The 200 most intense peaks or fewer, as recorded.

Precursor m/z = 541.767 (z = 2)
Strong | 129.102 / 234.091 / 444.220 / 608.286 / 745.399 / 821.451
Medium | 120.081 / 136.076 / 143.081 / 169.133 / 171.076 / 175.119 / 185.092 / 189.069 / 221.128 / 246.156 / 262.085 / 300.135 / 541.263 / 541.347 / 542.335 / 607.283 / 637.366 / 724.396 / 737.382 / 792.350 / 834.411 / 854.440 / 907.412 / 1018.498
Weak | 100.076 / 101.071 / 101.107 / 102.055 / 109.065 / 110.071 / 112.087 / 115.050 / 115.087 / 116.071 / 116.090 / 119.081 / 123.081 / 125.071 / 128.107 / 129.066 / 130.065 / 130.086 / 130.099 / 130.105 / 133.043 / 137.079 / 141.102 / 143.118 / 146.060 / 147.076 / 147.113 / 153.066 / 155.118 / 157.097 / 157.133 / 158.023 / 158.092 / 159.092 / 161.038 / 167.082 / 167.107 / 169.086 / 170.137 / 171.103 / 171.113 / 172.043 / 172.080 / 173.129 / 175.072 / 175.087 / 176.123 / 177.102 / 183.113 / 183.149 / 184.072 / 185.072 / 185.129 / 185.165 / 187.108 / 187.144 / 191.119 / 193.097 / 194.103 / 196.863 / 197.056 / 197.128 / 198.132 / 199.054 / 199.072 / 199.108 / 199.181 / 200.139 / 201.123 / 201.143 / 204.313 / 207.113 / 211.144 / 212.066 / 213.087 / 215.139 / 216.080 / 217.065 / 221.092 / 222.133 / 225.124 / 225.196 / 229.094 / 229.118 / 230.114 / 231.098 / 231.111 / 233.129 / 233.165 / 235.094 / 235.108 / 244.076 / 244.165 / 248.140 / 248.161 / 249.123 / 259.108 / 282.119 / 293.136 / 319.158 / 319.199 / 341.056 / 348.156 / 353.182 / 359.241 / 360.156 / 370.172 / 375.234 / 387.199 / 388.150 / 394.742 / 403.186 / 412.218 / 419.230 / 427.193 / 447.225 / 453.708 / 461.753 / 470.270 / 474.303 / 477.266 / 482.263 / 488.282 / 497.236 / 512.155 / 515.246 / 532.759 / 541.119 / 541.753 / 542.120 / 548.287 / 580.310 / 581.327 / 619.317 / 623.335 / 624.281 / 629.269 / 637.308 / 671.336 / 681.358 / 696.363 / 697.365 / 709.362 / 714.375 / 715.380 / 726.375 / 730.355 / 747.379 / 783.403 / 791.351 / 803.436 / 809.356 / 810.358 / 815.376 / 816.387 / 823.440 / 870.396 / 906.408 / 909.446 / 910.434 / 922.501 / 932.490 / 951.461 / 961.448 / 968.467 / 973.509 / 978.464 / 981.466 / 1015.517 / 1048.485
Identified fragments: y1 at 175.119, y3 at 375.234, y4 at 474.303, y5 at 637.366, y6 at 724.396, y7 at 821.451, y8 at 922.501, y8++ at 461.753, b2 at 262.085, y1-NH3 at 158.092, y7-H2O at 803.436, b2-H2O at 244.076, a1 at 133.043, a2 at 234.091, precursor-H2O++ at 532.759, PSY internal at 348.156, PSYV internal at 447.225, immonium R-NH3 at 112.087, immonium Y at 136.076, immonium Y iso1 at 137.079, y1 iso1 at 176.123, a2 iso1 at 235.094
Top hit: C(cam)TPSYVISR
Match confidence: very high, 99%
Lower-ranked matches: none in contention
Modified residues: carbamidomethylation on C1 | Elemental formula: C46H75N13O15S | Calculated mass: 1081.5226 Da | Order taken from the database: I7-S8

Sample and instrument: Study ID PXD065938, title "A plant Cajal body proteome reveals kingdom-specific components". Organism of origin: Nicotiana benthamiana. Sample details: material: leaf nuclear fractions and isolated Cajal bodies; extract: fluorescence-activated sorted nuclei and particles, crosslink reversed; method: label-free, Orbitrap Exploris 480, top20 HCD; pooled peak list. Enzymatic digestion was performed using trypsin. Processing: isotope clusters collapsed and converted to charge 1; other peaks left as measured.